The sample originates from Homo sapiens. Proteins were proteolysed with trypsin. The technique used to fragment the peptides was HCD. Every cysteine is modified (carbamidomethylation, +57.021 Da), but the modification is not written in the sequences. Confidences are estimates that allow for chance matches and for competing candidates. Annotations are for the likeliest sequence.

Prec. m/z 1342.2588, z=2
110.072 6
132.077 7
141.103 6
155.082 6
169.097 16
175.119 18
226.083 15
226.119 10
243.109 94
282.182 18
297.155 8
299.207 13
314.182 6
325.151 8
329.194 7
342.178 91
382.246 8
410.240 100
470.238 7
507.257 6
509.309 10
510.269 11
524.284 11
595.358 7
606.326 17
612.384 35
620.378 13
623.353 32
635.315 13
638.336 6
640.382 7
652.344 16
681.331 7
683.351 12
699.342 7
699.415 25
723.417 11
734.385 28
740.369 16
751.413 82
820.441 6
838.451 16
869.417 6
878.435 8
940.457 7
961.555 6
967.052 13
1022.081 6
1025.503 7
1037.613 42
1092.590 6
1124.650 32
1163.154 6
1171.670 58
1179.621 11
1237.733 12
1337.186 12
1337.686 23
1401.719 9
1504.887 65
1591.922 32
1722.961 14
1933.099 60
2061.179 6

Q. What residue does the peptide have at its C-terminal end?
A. R, arginine.

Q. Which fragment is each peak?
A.
m/z 175.119: y1
m/z 612.384: y5
m/z 699.415: y6
m/z 1037.613: y9
m/z 1124.650: y10
m/z 1237.733: y11
m/z 1504.887: y14
m/z 1591.922: y15
m/z 1722.961: y16
m/z 1933.099: y18
m/z 967.052: y18²⁺
m/z 1171.670: y22²⁺
m/z 243.109: b2
m/z 342.178: b3
m/z 510.269: b5
m/z 623.353: b6
m/z 751.413: b7
m/z 961.555: b9
m/z 1092.590: b10
m/z 1179.621: b11
m/z 595.358: y5-NH3
m/z 1022.081: y19-H2O²⁺
m/z 1163.154: y22-NH3²⁺
m/z 226.083: b2-NH3
m/z 325.151: b3-NH3
m/z 606.326: b6-NH3
m/z 734.385: b7-NH3
m/z 314.182: a3
m/z 723.417: a7
m/z 141.103: int PA-CO
m/z 155.082: int PG
m/z 169.097: int PA
m/z 226.119: int QP
m/z 282.182: int PAL
m/z 410.240: int PALQ
m/z 620.378: int PALQPI

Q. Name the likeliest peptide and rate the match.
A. NQVPALQPIMSPGLLSPQLSPQLVR, probability 99%

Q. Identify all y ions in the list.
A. y1, y5, y6, y9, y10, y11, y14, y15, y16, y18 and y22.

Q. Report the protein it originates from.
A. DNA-binding protein SATB2 (SATB2, Q9UPW6), residues 284 to 308.

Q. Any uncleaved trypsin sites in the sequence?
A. Zero.